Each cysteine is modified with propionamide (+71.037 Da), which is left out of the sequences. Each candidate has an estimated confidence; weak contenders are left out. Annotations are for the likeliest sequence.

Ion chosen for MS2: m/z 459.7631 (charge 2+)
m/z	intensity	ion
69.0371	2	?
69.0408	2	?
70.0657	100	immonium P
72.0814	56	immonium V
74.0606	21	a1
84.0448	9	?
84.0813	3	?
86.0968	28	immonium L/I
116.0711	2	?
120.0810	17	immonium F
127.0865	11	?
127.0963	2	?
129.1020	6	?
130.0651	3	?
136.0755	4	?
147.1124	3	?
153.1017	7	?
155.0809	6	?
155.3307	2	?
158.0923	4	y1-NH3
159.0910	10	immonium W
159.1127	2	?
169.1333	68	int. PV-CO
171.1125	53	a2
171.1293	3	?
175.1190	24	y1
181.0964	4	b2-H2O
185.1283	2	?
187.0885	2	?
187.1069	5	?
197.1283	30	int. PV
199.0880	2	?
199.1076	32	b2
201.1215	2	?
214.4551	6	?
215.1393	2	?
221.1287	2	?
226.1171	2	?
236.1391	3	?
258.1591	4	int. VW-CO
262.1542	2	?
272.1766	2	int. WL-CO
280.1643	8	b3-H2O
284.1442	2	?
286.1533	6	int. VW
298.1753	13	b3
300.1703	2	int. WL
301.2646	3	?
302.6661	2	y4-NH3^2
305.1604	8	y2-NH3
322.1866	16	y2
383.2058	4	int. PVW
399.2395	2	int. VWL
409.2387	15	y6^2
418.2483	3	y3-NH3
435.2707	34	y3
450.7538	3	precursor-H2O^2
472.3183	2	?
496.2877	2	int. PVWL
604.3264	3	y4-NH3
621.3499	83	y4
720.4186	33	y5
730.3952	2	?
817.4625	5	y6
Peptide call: TPVWLFR
Match confidence: high
Modifications: none
Theoretical neutral mass: 917.5123 Da
Share of listed intensity explained: 87%

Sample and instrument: Recorded for this sample: method: Q Exactive HF. Cleaved with trypsin. Fragmented by HCD.